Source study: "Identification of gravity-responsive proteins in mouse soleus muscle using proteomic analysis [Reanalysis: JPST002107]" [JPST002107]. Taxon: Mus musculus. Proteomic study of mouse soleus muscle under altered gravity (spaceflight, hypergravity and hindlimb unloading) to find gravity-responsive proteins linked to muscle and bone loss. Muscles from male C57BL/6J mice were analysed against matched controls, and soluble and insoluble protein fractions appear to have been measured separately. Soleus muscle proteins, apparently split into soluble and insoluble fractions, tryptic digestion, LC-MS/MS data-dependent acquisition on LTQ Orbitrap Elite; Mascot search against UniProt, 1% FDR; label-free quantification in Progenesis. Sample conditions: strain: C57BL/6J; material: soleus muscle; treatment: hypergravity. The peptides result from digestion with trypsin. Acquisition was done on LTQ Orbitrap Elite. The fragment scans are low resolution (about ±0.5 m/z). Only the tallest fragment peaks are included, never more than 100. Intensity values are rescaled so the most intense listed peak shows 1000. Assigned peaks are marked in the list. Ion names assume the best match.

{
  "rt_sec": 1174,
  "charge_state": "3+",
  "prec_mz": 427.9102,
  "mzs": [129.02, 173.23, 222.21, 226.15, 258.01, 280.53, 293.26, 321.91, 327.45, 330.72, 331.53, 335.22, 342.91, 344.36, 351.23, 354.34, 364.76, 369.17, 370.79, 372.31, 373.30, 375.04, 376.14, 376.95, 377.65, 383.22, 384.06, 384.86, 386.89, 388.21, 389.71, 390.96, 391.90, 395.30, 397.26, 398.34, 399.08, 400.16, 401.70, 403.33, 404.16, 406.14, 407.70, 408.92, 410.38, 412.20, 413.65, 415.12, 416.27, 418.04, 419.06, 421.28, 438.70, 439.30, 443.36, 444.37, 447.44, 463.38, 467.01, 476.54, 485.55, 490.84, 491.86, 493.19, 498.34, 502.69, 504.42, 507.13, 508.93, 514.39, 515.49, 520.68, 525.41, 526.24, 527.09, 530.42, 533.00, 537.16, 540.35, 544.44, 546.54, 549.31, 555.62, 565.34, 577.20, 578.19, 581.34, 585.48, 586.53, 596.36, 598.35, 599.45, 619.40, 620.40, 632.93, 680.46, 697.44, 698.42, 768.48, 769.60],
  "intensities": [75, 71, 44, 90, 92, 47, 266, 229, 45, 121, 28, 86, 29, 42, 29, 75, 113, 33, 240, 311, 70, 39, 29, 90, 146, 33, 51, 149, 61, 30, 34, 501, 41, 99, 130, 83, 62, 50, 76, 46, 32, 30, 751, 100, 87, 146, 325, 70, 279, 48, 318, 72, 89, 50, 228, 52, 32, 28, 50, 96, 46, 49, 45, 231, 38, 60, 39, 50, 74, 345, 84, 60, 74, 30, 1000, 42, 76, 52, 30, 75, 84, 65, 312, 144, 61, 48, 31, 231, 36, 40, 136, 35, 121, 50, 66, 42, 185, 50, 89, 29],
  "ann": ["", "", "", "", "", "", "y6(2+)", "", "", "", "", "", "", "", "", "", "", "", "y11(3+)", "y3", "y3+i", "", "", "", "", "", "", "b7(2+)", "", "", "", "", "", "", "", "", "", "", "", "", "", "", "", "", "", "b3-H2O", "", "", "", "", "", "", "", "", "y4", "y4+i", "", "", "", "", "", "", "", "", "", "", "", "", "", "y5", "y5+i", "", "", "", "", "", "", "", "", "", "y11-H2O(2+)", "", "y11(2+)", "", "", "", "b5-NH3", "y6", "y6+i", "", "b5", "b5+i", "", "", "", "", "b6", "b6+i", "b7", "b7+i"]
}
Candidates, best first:
- (+43.01)-EEKPAVAAAPKK (80%)
- anything else (20%)